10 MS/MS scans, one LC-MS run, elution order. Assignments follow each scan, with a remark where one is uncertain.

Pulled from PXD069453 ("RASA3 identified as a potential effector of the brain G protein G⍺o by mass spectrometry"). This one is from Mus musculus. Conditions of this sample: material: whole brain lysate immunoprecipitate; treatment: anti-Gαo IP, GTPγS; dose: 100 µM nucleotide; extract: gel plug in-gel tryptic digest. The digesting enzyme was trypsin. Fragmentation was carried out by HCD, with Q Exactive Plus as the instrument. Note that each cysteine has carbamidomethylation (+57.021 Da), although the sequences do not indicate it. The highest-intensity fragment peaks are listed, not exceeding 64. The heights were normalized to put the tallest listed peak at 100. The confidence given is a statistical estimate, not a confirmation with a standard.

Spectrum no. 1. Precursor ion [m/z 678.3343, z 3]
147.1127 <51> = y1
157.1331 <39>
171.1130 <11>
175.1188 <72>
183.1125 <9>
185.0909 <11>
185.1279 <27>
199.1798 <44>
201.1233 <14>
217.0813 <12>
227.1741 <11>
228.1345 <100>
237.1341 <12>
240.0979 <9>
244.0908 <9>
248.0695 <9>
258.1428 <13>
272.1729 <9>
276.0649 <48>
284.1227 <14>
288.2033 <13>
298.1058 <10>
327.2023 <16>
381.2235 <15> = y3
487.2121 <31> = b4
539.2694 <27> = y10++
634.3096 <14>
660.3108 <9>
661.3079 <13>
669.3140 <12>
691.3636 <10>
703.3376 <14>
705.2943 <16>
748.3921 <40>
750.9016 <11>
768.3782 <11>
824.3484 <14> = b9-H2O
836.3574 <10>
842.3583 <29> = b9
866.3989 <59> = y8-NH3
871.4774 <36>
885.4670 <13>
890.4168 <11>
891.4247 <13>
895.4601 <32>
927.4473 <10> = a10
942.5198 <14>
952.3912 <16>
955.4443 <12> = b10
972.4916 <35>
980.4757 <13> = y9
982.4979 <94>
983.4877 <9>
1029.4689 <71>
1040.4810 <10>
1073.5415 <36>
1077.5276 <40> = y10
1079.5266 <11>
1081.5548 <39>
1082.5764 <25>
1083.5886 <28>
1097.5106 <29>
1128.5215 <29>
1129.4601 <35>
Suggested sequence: HMAFPGGGSIPPEGNTTPHK with an M+1 precursor
Match confidence: 85%
Runners-up: something else - 15%

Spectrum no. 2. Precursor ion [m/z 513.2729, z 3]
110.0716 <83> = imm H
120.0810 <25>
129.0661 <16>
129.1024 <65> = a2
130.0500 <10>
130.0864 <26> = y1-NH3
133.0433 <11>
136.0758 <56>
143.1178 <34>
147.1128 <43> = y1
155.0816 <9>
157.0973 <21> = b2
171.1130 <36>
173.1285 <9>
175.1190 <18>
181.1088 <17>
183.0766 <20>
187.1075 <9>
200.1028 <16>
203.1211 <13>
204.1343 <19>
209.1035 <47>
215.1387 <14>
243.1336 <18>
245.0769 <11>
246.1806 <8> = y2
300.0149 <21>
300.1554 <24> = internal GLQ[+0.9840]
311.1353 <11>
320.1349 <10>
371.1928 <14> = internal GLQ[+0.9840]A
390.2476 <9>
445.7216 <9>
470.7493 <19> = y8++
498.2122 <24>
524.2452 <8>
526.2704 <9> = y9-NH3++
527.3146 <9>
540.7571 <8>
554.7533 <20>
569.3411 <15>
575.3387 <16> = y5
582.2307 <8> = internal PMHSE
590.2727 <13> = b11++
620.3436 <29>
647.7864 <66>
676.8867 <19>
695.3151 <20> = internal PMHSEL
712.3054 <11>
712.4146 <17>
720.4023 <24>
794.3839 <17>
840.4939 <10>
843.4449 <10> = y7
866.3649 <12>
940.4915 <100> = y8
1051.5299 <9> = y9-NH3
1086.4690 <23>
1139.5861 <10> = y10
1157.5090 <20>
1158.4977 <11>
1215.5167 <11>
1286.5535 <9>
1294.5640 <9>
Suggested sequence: VGLQ[+0.9840]AQPMHSELVK
Match confidence: 90%
Runners-up: VGLQAQ[+0.9840]PMHSELVK - 5%
The site of the modification is ambiguous.

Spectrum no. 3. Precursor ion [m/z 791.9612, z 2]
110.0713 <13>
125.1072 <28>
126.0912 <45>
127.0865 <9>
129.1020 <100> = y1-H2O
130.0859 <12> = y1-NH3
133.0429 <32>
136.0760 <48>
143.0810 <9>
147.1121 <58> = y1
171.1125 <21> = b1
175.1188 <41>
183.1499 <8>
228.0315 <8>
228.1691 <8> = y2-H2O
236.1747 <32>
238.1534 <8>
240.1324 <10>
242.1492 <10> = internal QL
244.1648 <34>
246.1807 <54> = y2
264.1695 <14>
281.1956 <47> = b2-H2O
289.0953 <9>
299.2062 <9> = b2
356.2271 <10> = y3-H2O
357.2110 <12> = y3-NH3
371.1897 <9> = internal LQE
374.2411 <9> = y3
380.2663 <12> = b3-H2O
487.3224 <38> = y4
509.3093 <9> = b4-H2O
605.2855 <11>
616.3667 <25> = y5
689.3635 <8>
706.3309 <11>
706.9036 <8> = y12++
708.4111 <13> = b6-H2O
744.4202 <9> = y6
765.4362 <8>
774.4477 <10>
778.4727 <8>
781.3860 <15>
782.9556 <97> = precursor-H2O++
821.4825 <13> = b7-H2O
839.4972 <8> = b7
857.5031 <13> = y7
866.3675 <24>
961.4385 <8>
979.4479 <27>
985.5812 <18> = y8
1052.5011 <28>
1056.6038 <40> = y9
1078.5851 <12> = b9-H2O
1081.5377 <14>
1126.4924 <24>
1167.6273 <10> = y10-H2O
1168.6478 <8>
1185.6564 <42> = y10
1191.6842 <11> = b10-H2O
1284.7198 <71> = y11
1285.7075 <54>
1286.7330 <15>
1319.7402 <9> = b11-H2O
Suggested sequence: [+42.0106]-KKVEAQLQELQVK
Match confidence: 90%

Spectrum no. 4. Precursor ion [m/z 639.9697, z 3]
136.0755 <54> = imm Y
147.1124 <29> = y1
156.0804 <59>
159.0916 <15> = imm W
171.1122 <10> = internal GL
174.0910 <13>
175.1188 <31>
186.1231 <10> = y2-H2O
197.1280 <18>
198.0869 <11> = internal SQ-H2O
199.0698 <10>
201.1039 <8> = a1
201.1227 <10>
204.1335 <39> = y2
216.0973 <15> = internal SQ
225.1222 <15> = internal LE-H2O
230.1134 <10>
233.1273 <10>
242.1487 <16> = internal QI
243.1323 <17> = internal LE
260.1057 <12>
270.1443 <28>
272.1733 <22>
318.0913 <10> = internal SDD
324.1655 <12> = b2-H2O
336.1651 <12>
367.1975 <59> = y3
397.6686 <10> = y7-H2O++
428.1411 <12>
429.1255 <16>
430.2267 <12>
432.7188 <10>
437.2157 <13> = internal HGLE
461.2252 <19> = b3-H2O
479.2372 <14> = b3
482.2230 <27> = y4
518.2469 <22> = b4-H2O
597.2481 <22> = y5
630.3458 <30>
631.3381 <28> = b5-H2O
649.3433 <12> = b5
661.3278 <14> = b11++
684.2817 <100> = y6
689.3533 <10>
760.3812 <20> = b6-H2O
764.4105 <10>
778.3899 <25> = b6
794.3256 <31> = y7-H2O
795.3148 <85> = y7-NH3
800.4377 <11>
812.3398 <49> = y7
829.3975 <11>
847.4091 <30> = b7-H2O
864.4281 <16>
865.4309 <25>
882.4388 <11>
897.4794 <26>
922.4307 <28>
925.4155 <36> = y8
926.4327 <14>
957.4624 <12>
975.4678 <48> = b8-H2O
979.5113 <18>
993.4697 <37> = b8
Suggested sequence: [+42.0106]-WLHGLESQIQSDDYGK
Match confidence: 80%
Runners-up: something else - 20%

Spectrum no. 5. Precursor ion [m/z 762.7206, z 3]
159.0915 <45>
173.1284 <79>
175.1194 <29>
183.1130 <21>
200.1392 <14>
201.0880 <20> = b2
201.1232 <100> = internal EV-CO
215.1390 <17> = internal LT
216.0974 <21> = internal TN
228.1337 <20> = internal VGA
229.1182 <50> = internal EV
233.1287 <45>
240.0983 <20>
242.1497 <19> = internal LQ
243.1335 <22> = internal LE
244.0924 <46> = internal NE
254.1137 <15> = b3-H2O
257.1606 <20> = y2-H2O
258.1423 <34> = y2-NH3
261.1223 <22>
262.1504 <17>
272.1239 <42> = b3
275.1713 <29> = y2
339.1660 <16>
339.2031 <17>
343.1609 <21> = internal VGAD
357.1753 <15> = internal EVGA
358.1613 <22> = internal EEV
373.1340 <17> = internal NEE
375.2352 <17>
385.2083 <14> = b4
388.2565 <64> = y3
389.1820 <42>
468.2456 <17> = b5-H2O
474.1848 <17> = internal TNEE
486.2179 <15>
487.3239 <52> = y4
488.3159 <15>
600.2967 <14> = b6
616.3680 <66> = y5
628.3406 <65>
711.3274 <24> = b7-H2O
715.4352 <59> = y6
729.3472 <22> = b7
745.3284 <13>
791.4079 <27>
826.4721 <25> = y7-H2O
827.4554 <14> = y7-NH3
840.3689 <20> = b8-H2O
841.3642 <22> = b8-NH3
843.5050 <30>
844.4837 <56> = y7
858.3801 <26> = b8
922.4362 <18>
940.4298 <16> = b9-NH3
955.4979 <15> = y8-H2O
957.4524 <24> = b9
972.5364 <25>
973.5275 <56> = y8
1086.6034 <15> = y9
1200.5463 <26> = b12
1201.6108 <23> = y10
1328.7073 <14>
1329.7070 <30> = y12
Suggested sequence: EAALTNEEVGADLEQ[+0.9840]VEVLQK
Match confidence: 50%
Runners-up: EAALTNEEVGADLEQVEVLQK with an M+1 precursor - 45%
Deamidation and a 13C precursor both add about 1 Da.

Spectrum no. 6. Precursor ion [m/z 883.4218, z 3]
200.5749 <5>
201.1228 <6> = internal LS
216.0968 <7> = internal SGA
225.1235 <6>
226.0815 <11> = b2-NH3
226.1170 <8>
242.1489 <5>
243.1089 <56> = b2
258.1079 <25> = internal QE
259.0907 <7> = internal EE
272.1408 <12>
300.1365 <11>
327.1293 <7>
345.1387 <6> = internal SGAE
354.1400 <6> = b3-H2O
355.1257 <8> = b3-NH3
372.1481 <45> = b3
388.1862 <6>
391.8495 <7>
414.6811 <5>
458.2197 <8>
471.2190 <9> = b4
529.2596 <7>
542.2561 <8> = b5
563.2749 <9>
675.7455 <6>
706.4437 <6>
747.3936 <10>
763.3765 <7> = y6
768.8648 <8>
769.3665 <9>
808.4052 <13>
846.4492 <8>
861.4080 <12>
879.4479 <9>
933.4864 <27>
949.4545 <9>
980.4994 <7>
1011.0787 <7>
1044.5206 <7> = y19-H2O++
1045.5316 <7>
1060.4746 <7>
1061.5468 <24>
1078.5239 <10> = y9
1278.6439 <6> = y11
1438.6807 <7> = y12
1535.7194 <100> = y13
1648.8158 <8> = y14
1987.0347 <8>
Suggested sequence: NQEVALSGAELPCTVESVEEAMKR with an M+1 precursor
Match confidence: 90%

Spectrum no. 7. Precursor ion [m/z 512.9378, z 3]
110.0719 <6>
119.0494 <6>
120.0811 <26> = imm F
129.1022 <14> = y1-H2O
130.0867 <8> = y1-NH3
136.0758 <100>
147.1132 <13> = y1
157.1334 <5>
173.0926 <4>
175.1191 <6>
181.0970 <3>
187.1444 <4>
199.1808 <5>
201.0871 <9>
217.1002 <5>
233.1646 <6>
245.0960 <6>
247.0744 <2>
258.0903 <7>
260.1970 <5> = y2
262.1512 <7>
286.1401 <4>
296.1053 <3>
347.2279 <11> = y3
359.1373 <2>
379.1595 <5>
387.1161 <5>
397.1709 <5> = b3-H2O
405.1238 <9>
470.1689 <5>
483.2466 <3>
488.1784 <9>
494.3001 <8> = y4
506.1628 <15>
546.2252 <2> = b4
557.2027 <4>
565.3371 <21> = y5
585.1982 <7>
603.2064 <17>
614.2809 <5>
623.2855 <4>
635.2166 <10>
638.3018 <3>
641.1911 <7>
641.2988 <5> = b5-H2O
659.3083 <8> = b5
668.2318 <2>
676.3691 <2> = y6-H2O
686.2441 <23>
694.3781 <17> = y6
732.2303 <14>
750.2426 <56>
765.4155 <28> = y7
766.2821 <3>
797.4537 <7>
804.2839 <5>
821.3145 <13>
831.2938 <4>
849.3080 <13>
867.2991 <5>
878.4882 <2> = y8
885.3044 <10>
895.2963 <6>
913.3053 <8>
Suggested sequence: [+42.0106]-EKDMLLAEAFSLK
Match confidence: 80%
Runners-up: EK[+42.0106]DMLLAEAFSLK - 10%
The site of the modification is ambiguous.

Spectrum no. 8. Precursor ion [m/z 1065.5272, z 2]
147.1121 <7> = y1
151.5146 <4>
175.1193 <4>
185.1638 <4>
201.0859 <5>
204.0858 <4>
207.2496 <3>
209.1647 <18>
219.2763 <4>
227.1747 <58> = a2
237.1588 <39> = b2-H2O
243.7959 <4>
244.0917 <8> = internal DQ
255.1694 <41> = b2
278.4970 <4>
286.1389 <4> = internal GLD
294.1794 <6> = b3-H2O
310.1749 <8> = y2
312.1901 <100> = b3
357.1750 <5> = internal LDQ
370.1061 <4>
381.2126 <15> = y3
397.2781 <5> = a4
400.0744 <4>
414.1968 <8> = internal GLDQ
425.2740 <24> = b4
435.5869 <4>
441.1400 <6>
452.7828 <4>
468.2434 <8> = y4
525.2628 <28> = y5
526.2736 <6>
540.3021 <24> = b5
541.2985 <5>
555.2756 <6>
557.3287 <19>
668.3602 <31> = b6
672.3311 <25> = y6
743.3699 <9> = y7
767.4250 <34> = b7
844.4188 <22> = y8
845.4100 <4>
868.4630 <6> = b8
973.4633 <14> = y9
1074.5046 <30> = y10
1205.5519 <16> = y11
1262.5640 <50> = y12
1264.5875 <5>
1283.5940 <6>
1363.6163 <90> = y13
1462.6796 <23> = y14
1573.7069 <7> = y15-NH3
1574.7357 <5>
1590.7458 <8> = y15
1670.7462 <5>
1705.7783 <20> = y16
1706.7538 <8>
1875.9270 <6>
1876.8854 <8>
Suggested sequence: [+42.0106]-IVGLDQVTGMTETAFGSAYK
Match confidence: 85%
Runners-up: something else - 15%

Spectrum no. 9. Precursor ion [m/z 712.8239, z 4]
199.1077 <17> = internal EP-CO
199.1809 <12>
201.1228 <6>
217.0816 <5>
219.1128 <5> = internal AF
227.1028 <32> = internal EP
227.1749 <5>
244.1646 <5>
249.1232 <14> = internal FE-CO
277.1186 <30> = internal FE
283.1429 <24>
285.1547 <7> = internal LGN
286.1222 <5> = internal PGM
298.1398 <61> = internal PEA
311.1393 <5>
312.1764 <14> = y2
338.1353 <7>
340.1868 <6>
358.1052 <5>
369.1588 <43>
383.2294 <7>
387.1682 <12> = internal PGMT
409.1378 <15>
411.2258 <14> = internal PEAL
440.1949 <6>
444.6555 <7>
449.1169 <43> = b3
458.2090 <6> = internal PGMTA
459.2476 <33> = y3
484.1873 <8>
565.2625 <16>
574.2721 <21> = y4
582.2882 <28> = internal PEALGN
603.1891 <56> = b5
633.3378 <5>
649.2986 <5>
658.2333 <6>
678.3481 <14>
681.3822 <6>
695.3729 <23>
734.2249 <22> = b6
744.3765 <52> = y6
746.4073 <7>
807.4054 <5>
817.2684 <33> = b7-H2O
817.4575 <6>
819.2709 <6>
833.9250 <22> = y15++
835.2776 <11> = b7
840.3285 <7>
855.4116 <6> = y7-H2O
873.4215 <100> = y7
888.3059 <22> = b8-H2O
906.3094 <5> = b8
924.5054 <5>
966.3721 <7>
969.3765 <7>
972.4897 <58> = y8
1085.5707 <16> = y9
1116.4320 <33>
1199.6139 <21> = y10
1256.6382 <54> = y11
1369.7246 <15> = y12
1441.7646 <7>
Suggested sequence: [+42.0106]-MCDPGMTAFEPEALGNLVEGLDFHR
Match confidence: 85%
Runners-up: something else - 15%

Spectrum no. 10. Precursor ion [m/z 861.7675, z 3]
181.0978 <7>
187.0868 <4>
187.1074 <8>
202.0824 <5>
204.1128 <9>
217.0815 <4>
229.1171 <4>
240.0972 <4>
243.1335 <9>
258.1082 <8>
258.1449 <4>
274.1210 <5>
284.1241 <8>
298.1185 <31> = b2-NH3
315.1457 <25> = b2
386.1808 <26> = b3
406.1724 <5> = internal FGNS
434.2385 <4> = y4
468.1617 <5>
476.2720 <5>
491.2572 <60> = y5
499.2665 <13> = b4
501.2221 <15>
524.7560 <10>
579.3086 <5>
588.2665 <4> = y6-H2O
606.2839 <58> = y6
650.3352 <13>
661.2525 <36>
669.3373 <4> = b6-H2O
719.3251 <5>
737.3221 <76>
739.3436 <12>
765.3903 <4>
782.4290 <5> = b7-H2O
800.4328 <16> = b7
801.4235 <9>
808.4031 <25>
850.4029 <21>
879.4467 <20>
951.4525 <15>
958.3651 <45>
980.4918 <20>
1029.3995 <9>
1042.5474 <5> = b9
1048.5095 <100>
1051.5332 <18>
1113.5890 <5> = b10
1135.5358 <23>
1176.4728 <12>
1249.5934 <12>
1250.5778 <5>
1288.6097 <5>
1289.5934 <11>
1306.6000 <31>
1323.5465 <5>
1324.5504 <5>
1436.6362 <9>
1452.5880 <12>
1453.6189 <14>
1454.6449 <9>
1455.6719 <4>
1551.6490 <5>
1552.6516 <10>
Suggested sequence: WQALSTLLEAFGNSPTIM[+15.9949]N[+0.9840]GSATR with an M+1 precursor
Match confidence: 80%
Runners-up: WQALSTLLEAFGNSPTIM[+15.9949]NGSATR with an M+2 precursor - 5%
Deamidation and a 13C precursor both add about 1 Da.